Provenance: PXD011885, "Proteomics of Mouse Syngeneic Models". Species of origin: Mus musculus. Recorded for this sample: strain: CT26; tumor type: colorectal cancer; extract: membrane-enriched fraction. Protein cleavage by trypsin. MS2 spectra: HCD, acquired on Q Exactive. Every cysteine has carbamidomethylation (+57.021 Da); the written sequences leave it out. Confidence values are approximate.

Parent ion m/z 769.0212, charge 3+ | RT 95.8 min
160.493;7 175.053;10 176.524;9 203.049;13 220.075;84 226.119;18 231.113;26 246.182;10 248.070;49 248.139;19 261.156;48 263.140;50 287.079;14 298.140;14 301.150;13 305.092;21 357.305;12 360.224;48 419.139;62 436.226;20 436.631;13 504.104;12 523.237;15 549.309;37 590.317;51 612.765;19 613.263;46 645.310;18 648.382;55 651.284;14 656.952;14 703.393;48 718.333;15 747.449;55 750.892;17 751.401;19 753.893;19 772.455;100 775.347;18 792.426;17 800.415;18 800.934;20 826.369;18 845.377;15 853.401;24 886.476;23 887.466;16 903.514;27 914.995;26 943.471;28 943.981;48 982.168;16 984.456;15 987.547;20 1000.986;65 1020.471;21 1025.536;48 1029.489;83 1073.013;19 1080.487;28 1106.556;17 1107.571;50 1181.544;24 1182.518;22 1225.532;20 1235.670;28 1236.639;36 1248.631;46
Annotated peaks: a2 (220.075), b2 (248.070), y2 (261.156), b3-H2O (287.079), b3 (305.092), y3 (360.224), y5 (590.317), y6 (703.393), y13++ (750.892), y14++ (800.415), y8-NH3 (886.476), y8 (903.514), y18++ (943.471), y18++ 13C (943.981), y19++ (1000.986), y20++ (1029.489), y21++ (1073.013), y11 (1235.670)
Candidate: CSGN[+0.9840]GGGDVHQGFQSLLTEVNK
Reliability: 0.98
Runners-up: none
Mods: deamidation on N4
Elemental formula: C95H149N29O36S
Calculated monoisotopic mass: 2304.0441 Da
Precursor error: -1.0 ppm
Intensity explained: 36%
Bonds covered: 12 of 21
Order taken from the database: G5-D8, H10-Q11, G12-Q14, S15-L16, T18-E19, N21-K22